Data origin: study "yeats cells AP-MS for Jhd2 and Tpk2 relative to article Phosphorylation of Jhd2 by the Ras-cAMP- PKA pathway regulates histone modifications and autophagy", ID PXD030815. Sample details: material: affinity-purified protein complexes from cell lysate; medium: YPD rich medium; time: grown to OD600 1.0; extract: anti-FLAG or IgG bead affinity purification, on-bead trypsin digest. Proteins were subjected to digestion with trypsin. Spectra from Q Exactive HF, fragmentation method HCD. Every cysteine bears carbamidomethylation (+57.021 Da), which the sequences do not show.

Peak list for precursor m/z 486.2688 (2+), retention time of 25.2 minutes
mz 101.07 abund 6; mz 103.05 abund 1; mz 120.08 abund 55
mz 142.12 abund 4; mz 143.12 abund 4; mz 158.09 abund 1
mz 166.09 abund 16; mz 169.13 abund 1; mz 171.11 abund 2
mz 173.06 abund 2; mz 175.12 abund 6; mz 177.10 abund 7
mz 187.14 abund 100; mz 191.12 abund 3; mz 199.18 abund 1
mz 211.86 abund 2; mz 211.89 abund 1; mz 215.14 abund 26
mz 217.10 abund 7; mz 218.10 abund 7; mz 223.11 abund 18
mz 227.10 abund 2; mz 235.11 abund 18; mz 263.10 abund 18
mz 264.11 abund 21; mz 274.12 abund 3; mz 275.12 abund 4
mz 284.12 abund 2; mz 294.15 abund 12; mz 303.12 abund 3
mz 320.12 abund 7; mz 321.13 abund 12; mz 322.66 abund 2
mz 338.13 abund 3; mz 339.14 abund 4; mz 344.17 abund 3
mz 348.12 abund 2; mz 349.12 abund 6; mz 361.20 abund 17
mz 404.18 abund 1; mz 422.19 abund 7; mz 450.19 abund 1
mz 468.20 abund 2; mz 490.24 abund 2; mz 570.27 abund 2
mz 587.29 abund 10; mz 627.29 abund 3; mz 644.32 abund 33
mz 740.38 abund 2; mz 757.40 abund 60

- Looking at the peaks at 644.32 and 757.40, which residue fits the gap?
  A residue mass of 113.08, that of leucine or isoleucine (L/I), matches the observed gap of 113.08.

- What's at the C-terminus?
  Residue: arginine (R).

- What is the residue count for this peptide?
  Number of residues: 8.

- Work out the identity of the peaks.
  175.12  y1
361.20  y2
490.24  y3
587.29  y4
294.15  y4^2
644.32  y5
322.66  y5^2
757.40  y6
215.14  b2
158.09  y1-NH3
344.17  y2-NH3
570.27  y4-NH3
627.29  y5-NH3
740.38  y6-NH3
187.14  a2
143.12  internal LG-CO
171.11  internal LG
227.10  internal PE
284.12  internal GPE

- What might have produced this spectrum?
  TILGPEWR
Match confidence: 99%

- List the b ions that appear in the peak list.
  b2.

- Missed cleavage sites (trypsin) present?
  None present.

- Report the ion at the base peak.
  For m/z 187.14, the assignment is a2: the first 2 residues (TI), charge 1+, minus CO.